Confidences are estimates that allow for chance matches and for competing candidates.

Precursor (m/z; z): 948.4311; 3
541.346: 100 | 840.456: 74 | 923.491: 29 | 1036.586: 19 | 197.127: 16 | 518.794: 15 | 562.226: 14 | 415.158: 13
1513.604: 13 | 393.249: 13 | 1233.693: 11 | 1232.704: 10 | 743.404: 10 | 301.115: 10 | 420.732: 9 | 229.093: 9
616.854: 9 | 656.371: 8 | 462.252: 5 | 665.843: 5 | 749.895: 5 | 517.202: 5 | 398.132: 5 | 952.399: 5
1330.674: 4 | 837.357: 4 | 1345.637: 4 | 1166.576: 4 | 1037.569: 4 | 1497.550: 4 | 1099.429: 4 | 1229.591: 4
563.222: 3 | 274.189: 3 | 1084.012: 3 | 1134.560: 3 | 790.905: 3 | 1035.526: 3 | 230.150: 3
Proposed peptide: DANNFDSDFTKEEPVLT(+79.97)PSDPAVVR
Conf.: secure
Modifications: phosphorylation on T17; Calculated monoisotopic mass: 2842.2698 Da; Mass error: +0.6 ppm; Matched intensity: 84%; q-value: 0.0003; Taxon: Caenorhabditis elegans; Neutral mass: 2842.271 Da
Annotated peaks: int PV at 197.127 | int NN at 229.093 | int TK at 230.150 | y2 at 274.189 | b3 at 301.115 | b4-NH3 at 398.132 | b4 at 415.158 | y8(2+) at 420.732 | y9-H3PO4(2+) at 462.252 | y10-H3PO4(2+) at 518.794 | y5 at 541.346 | b5 at 562.226 | y12-H3PO4(2+) at 616.854 | y6 at 656.371 | y12(2+) at 665.843 | y7 at 743.404 | y8 at 840.456 | y9-H3PO4 at 923.491 | y10-H3PO4 at 1036.586 | y19(2+) at 1084.012 | y10 at 1134.560 | y12-H3PO4 at 1232.704 | y12 at 1330.674 | b13 at 1513.604

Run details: Species: Caenorhabditis elegans. Sample conditions: material: whole animals, neuronal proteins labelled by TurboID; genotype: pan-neuronal pkc-1(A160E) gain of function; pan-neuronal TurboID; time: young adult; extract: streptavidin-enriched proteins, phosphopeptides. Proteins were proteolysed with trypsin. Instrument = Q Exactive HF; fragmentation = HCD.